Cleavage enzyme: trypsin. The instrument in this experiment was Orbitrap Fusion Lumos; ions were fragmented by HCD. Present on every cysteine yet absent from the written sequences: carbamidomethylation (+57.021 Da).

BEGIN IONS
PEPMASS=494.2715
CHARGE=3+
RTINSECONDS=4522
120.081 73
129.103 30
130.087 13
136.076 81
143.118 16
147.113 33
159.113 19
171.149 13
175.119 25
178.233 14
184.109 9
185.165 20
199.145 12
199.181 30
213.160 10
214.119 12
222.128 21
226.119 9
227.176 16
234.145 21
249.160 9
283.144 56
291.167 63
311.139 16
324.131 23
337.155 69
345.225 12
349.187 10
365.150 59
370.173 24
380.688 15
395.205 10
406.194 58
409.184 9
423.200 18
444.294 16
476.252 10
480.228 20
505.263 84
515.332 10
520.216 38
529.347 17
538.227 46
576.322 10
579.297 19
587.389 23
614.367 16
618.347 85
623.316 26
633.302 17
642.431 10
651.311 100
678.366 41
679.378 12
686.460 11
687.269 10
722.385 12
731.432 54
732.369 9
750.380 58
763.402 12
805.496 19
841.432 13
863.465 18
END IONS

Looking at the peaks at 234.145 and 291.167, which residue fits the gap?
Gap of 57.022 observed, consistent with residue mass 57.021 for glycine (G).

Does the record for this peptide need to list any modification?
No.

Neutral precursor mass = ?
In daltons, 1479.793, from (m/z − 1.00728) × 3.

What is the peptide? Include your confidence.
EGHVDLVLLVDGSK
Confidence in the match: 99%

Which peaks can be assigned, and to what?
y1-H2O+	129.103
y1-NH3+	130.087
y1+	147.113
int. LV-CO	185.165
int. LL-CO	199.181
int. LV	213.160
int. LL	227.176
y2+	234.145
y3+	291.167
b3+	324.131
a4+	395.205
y4+	406.194
int. GHVD	409.184
b4+	423.200
y5+	505.263
b5-H2O+	520.216
b5+	538.227
y6+	618.347
a6+	623.316
b6-H2O+	633.302
b6+	651.311
a7+	722.385
y7+	731.432
b7-H2O+	732.369
b7+	750.380
b8+	863.465

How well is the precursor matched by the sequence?
The theoretical m/z is 494.2717, which gives an error of -0.4 ppm.

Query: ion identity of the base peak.
The annotation at m/z 651.311 is b6+, which stands for the first 6 residues (EGHVDL), charge 1+.

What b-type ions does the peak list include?
b3, b4, b5, b6, b7 and b8.